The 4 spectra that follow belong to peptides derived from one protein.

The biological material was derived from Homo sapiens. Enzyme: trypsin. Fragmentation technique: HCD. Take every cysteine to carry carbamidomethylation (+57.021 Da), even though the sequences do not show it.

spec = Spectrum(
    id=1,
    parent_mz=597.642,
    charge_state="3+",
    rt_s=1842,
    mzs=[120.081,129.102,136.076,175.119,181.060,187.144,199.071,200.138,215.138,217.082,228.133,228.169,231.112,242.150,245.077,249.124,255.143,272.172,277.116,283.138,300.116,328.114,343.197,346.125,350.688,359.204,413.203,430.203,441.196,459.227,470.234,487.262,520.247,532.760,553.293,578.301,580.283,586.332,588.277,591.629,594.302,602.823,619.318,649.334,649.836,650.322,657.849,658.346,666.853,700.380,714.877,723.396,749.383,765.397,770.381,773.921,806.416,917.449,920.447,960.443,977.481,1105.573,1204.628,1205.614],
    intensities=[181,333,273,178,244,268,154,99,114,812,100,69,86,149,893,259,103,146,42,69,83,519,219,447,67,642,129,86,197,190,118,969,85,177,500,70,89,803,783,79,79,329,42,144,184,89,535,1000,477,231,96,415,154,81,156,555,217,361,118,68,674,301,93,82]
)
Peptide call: DETIQVKGNGYVQSPR
Reliability: 0.99
Ions assigned: 136.076 [Y immonium], 175.119 [y1], 187.144 [int TI-CO], 200.138 [int QV-CO], 215.138 [int TI], 217.082 [a2], 228.133 [int QV], 228.169 [int VK], 242.150 [int IQ], 245.077 [b2], 255.143 [y2-NH3], 272.172 [y2], 328.114 [b3-H2O], 343.197 [int TIQ], 346.125 [b3], 359.204 [y3], 441.196 [b4-H2O], 470.234 [y4-NH3], 487.262 [y4], 553.293 [y10++], 586.332 [y5], 602.823 [y11++], 657.849 [y12-H2O++], 658.346 [y12-NH3++], 666.853 [y12++], 714.877 [y13-NH3++], 723.396 [y13++], 773.921 [y14++], 806.416 [y7], 977.481 [y9], 1105.573 [y10]

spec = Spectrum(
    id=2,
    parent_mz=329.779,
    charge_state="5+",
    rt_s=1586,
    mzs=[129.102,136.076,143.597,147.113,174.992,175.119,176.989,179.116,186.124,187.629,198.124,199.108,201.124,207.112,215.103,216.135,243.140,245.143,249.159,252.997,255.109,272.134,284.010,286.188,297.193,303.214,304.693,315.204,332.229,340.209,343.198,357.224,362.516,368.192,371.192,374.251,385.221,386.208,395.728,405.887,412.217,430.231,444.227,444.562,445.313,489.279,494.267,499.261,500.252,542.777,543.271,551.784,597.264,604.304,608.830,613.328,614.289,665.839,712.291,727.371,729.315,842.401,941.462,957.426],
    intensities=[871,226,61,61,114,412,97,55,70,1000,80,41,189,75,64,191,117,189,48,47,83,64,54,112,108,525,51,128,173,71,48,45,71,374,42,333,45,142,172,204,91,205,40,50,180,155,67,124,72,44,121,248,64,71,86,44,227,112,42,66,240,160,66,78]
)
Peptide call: SKVDLDRLNDDAKR
Reliability: 0.99
Ions assigned: 143.597 [y2-NH3++], 175.119 [y1], 179.116 [y3-NH3++], 187.629 [y3++], 198.124 [b2-H2O], 199.108 [b2-NH3], 215.103 [int VD], 216.135 [b2], 245.143 [y4++], 272.134 [int DR], 286.188 [y2-NH3], 297.193 [b3-H2O], 303.214 [y2], 315.204 [b3], 343.198 [int KVD], 357.224 [y3-NH3], 368.192 [y9+++], 374.251 [y3], 385.221 [int LDR], 405.887 [y10+++], 412.217 [b4-H2O], 430.231 [b4], 444.227 [y11+++], 444.562 [y11+++ 13C], 489.279 [y4], 494.267 [y8++], 499.261 [int DRLN], 542.777 [y9-H2O++], 543.271 [y9-NH3++], 551.784 [y9++], 604.304 [y5], 665.839 [y11++], 727.371 [b13-NH3++]

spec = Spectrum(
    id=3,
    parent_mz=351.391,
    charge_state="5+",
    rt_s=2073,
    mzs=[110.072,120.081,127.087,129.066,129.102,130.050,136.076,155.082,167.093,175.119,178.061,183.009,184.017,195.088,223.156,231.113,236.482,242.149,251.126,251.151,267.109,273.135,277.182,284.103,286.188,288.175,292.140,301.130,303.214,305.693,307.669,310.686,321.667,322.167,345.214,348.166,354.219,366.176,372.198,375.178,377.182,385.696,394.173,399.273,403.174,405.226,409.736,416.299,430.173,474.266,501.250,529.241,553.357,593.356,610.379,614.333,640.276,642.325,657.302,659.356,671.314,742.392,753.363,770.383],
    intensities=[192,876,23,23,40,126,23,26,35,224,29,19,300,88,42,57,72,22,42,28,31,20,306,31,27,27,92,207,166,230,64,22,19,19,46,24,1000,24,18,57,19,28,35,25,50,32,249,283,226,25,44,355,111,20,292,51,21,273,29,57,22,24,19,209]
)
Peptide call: YHEVLQFEPGHIKR
Reliability: 0.99
Ions assigned: 110.072 [H immonium], 120.081 [F immonium], 127.087 [int PG-CO], 136.076 [Y immonium], 155.082 [int PG], 167.093 [int GH-CO], 175.119 [y1], 195.088 [int GH], 223.156 [int HI-CO], 236.482 [y6+++], 242.149 [int LQ], 251.151 [int HI], 267.109 [int HE], 273.135 [a2], 277.182 [y4++], 286.188 [y2-NH3], 292.140 [int PGH], 301.130 [b2], 303.214 [y2], 305.693 [y5++], 321.667 [b5++], 348.166 [int HEV-H2O], 354.219 [y6++], 366.176 [int HEV], 377.182 [b6-NH3++], 385.696 [b6++], 399.273 [y3-NH3], 405.226 [int PGHI], 409.736 [y7-H2O++], 416.299 [y3], 430.173 [b3], 501.250 [a4], 529.241 [b4], 553.357 [y4], 593.356 [y5-NH3], 610.379 [y5], 614.333 [a5], 642.325 [b5], 742.392 [a6], 753.363 [b6-NH3], 770.383 [b6]

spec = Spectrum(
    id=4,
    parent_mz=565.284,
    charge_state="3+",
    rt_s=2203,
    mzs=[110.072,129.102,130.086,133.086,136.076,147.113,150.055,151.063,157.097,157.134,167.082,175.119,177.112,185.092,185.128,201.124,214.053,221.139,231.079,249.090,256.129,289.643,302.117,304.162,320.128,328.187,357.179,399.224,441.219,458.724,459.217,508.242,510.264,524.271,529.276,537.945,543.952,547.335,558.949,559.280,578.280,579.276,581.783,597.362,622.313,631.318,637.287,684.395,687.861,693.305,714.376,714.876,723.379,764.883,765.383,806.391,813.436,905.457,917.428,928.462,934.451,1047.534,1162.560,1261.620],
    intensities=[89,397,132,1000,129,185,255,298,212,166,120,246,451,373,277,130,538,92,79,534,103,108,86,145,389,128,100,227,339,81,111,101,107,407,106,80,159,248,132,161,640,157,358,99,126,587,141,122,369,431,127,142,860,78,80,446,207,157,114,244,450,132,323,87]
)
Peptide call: TM(+15.99)ALVDIQLDHHER
Reliability: 0.99
Ions assigned: 110.072 [H immonium], 157.134 [int AL-CO], 175.119 [y1], 185.092 [b2-CH4SO], 185.128 [int AL], 231.079 [b2-H2O], 249.090 [b2], 256.129 [b3-CH4SO], 289.643 [y4++], 302.117 [b3-H2O], 304.162 [y2], 320.128 [b3], 328.187 [int LVD], 357.179 [int DIQ], 399.224 [int ALVD], 441.219 [y3], 458.724 [y7-H2O++], 459.217 [y7-NH3++], 524.271 [y8++], 543.952 [parent-CH4SO+++], 559.280 [parent-H2O+++], 578.280 [y4], 581.783 [y9++], 622.313 [y10-H2O++], 631.318 [y10++], 687.861 [y11++], 693.305 [y5], 714.376 [y12-H2O++], 714.876 [y12-H2O++ 13C], 723.379 [y12++], 806.391 [y6], 917.428 [y7-NH3], 934.451 [y7], 1047.534 [y8], 1162.560 [y9], 1261.620 [y10]

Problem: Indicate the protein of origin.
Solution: Platelet-derived growth factor D (PDGFD, Q9GZP0).

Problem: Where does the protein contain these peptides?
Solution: DETIQVKGNGYVQSPR (53-68), SKVDLDRLNDDAKR (256-269), YHEVLQFEPGHIKR (327-340), TMALVDIQLDHHER (346-359).

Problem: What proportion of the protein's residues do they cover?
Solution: A total of 58 of 370 residues (16%).